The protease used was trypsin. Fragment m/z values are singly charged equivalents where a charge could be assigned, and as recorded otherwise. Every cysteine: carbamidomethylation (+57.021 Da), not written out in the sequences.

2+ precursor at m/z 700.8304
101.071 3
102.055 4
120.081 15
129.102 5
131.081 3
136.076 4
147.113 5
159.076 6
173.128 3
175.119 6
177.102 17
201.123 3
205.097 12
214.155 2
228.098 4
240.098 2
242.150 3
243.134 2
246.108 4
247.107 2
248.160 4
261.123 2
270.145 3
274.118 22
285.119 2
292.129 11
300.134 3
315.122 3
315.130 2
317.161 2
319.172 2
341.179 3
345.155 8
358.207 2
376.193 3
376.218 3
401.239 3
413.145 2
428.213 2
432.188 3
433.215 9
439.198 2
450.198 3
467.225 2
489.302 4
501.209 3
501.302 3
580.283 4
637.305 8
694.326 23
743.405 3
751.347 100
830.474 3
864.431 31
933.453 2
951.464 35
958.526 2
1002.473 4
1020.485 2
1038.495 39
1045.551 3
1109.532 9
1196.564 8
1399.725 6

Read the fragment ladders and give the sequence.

The uncharged mass of the precursor at m/z 700.8304 (2+) is 1399.646 Da.

The y-ion series, read from the C-terminus, with a start of 19.018 (water plus a proton):
y1 175.119: +156.101 = R
y3 319.172: +144.053 = tentatively G + S, order unknown
y4 376.193: +57.021 = G
y5 433.215: +57.022 = G
y6 580.283: +147.068 = F
y7 637.305: +57.022 = G
y8 694.326: +57.021 = G
y9 751.347: +57.021 = G
y10 864.431: +113.084 = L/I
y11 951.464: +87.033 = S
y12 1038.495: +87.031 = S
y13 1109.532: +71.037 = A
y14 1196.564: +87.032 = S
From the last y ion to the intact peptide (MH+): 204.09 = tentatively F + G, order unknown

Reading from the N-terminal end, the b series starts at a proton (1.007):
b2 205.097: +204.090 = tentatively F + G, order unknown
b3 292.129: +87.032 = S
b5 450.198: +158.069 = tentatively A + S, or G + T, order unknown

What the steps support is {204.090}SASSLGGGFGG{144.053}R; they leave the rest open. Any L could be I.

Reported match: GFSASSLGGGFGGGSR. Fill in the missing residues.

The gap of 204.090 is GF, calculated 204.090.
The gap of 144.053 is GS, calculated 144.053.
The whole peptide comes to 1399.648 Da, against 1399.646 measured.

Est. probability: 0.99
Peak labels: {"120.081": "imm. F", "131.081": "int SA-CO", "159.076": "int SA", "173.128": "int SL-CO", "175.119": "y1", "177.102": "a2", "201.123": "int SL", "205.097": "b2", "228.098": "int SAS-H2O", "246.108": "int SAS", "274.118": "b3-H2O", "292.129": "b3", "319.172": "y3", "345.155": "b4-H2O", "376.193": "y4", "432.188": "b5-H2O", "433.215": "y5", "450.198": "b5", "467.225": "y11-H2O²⁺", "580.283": "y6", "637.305": "y7", "694.326": "y8", "751.347": "y9", "864.431": "y10", "933.453": "y11-H2O", "951.464": "y11", "1020.485": "y12-H2O", "1038.495": "y12", "1109.532": "y13", "1196.564": "y14"}